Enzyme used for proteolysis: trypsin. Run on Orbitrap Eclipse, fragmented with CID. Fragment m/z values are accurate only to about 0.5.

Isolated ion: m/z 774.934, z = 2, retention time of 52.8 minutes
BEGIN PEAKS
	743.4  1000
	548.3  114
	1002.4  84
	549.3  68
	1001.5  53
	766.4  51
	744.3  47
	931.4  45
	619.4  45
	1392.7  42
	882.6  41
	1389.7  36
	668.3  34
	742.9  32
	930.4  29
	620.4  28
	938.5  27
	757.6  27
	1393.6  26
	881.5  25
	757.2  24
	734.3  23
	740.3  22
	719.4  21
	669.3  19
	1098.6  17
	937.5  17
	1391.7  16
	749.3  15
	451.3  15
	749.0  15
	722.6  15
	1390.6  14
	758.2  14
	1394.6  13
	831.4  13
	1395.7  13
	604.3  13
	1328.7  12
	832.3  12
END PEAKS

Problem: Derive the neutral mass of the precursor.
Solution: The expression (m/z − 1.00728) × 2 evaluates to 1547.853 Da.

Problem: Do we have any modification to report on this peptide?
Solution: Yes, the following: a TMTpro tag on the N-terminus, oxidation on M1 and a TMTpro tag on K8.

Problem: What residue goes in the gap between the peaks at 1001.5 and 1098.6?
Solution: The gap equals 97.1 and corresponds to proline (P), which has a residue mass of 97.1.

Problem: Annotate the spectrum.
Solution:
* 451.3 = y1+ +K[+304.2071]
* 548.3 = y2+ +P
* 619.4 = y3+ +A
* 881.5 = y5+ +YV
* 668.3 = b3+ +[+304.2071]-M[+15.9949]TD
* 831.4 = b4+ +Y
* 930.4 = b5+ +V
* 1001.5 = b6+ +A
* 1098.6 = b7+ +P
* 669.3 = b3+ iso1

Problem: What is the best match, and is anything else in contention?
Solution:
  [+304.2071]-M[+15.9949]TDYVAPK[+304.2071], firm

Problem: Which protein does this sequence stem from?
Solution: 2,3,4,5-tetrahydropyridine-2,6-dicarboxylate N-succinyltransferase (dapD, A0ABY3WSC8), residues 166 to 173.